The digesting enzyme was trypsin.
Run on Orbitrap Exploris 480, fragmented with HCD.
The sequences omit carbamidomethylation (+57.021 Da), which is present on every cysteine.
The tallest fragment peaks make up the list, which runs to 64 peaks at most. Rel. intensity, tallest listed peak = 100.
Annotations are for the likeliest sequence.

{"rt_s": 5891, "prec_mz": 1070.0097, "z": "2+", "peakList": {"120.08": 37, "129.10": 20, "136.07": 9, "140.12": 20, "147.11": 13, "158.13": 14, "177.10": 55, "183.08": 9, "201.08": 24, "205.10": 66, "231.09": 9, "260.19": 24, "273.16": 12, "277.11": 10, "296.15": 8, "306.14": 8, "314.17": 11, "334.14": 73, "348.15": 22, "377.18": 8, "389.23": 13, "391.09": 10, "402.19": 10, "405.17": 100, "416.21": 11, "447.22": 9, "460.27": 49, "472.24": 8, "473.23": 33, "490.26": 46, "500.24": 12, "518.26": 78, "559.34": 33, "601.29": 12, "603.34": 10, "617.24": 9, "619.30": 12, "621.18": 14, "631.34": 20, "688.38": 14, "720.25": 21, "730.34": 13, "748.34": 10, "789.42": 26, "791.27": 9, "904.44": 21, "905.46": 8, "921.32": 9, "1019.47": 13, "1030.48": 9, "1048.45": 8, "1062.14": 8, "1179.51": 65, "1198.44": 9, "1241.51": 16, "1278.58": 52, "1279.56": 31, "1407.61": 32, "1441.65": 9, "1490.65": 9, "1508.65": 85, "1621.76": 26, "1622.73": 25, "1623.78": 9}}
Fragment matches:
ion	m/z
y1 +K	147.11
y2 +L	260.19
y3 +E	389.23
y4 +A	460.27
y5 +V	559.34
y6 +E	688.38
y7 +T	789.42
y8 +D	904.44
y9 +D	1019.47
y10 +C	1179.51
y11 +V	1278.58
y12 +E	1407.61
y13 +T	1508.65
y14 +I	1621.76
b2 +GF	205.10
b3 +E	334.14
b4 +A	405.17
b5 +L	518.26
b6 +I	631.34
y1-H2O	129.10
y13-H2O	1490.65
b5-H2O	500.24
a2	177.10
a3	306.14
a4	377.18
a5	490.26
int EA-H2O	183.08
int EA	201.08
int FE	277.11
int EAL	314.17
int FEA	348.15
int CDD	391.09
imm(F)	120.08
Candidate sequences:
#1 GFEALITEVCDDTEVAELK	99%
PTMs: only the fixed ones
Precursor error: -1.9 ppm
Intensity explained: 73%
Cleavages seen: 17 of 18
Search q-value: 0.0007
Stretches of unproven order: G1-F2